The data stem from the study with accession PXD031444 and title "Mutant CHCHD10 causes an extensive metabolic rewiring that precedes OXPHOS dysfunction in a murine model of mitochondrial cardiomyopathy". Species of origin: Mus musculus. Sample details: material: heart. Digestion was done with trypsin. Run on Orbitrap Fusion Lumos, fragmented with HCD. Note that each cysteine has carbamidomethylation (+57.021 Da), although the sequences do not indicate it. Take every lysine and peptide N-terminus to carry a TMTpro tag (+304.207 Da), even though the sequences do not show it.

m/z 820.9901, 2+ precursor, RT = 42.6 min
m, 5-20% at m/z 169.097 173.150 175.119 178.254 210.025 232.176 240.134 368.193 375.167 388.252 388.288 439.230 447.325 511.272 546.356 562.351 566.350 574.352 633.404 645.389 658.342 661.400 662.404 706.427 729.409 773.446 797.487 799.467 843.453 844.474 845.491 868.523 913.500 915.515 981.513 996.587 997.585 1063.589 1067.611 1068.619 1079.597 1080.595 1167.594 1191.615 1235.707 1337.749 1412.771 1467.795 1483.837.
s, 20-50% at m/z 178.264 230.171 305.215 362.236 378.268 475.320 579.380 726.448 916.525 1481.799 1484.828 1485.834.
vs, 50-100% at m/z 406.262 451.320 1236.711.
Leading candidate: TPAAQAAFQK
Confidence in the match: confident, 99%
PTMs: only the fixed ones; Elemental formula: C62[13C]14H123N15[15N]4O20; Calculated monoisotopic mass: 1639.9543 Da; Explained intensity: 44%; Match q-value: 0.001; Cleavage: one end was not made by the enzyme; Order taken from the database: P2-A3
Labelled peaks: 451.320 y1 | 579.380 y2 | 726.448 y3 | 797.487 y4 | 868.523 y5 | 996.587 y6 | 1067.611 y7 | 1235.707 y9 | 406.262 b1 | 574.352 b3 | 645.389 b4 | 773.446 b5 | 915.515 b7 | 562.351 y2-NH3 | 378.268 a1 | 475.320 a2 | 546.356 a3 | 240.134 internal PAA | 368.193 internal PAAQ | 439.230 internal PAAQA | 305.215 whole tag | 997.585 y6 isotope